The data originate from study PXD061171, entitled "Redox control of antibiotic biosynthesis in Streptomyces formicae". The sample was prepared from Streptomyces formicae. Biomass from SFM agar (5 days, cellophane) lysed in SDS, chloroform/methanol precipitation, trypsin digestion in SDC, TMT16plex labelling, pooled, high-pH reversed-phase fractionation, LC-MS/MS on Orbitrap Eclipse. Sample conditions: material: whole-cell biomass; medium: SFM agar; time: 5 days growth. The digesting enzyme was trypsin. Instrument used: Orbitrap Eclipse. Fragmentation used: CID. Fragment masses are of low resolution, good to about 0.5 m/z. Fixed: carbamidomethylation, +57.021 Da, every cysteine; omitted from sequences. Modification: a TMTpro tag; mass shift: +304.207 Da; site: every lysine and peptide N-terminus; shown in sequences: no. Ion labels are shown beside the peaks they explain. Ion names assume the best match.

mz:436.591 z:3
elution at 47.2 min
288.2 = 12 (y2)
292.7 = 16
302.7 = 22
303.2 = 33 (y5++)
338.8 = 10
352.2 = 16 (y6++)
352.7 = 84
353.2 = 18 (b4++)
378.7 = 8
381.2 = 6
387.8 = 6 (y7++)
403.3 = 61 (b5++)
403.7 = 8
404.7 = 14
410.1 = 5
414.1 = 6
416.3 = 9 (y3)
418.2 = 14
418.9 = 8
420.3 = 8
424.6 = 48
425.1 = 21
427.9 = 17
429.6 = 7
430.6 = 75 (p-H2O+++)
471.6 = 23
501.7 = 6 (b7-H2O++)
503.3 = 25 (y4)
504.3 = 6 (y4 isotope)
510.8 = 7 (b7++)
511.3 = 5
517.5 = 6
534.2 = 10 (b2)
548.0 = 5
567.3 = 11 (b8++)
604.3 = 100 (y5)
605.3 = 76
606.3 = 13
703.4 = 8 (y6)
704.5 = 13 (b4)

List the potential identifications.
TQAVTSQIR
Probability: 99%
Not ruled out: n/a